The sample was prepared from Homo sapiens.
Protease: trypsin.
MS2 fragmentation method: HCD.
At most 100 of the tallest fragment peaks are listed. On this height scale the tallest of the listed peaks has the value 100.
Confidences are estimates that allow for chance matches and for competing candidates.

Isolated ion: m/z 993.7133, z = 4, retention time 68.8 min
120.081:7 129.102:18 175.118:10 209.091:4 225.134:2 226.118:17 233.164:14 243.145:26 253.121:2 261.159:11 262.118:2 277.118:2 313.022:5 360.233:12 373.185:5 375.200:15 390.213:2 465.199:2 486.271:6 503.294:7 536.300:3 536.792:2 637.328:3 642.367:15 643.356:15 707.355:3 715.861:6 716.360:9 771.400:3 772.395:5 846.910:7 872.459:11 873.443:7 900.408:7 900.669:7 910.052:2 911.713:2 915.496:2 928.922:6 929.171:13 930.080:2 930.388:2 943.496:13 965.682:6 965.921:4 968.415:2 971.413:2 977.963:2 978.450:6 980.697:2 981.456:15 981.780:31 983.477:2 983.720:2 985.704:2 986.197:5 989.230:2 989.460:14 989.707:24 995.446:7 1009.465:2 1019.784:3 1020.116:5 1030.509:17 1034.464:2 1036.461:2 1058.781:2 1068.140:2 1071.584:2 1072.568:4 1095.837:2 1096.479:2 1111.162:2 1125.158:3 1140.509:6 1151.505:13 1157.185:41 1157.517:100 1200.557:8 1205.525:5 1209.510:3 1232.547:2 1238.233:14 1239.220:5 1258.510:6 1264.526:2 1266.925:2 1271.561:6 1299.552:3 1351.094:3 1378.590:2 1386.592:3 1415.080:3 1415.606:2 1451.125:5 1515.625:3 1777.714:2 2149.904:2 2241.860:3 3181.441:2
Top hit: LFNKPSIDDSRPMSANEDFDFDTEEKATEPANGKR, probability 0.99
Theoretical neutral mass: 3970.8279 Da | Error: -1.0 ppm | Cleavages seen: 18 of 34 | Source protein: Putative ankyrin repeat domain-containing protein 26-like protein (ANKRD26P1, Q6NSI1) | Position in protein: 267-301 | Organism: Homo sapiens
Peak annotations: imm. F at 120.08 | y_1 at 175.12 | a_2 at 233.16 | b_2-H2O at 243.15 | b_2 at 261.16 | internal FN at 262.12 | y_3 at 360.23 | b_3 at 375.20 | internal FNK at 390.21 | b_4-NH3 at 486.27 | b_4 at 503.29 | y_10++ at 536.30 | b_11++ at 637.33 | y_6 at 642.37 | y_13-NH3++ at 707.36 | y_13++ at 715.86 | y_13++ isotope at 716.36 | y_7 at 771.40 | y_15++ at 846.91 | y_8 at 872.46 | y_24+++ at 900.41 | b_8 at 915.50 | y_9 at 943.50 | y_17++ at 977.96 | y_26+++ at 981.46 | parent-H2O++++ at 989.23 | parent-NH3++++ at 989.46 | parent-NH3++++ isotope at 989.71 | b_18++ at 1009.47 | y_27+++ at 1019.78 | y_27+++ isotope at 1020.12 | b_9 at 1030.51 | y_10 at 1071.58 | y_29+++ at 1095.84 | b_20++ at 1140.51 | y_31+++ at 1157.19 | y_31+++ isotope at 1157.52 | b_21-NH3++ at 1205.53 | b_22++ at 1271.56 | b_24++ at 1386.59 | b_25++ at 1451.13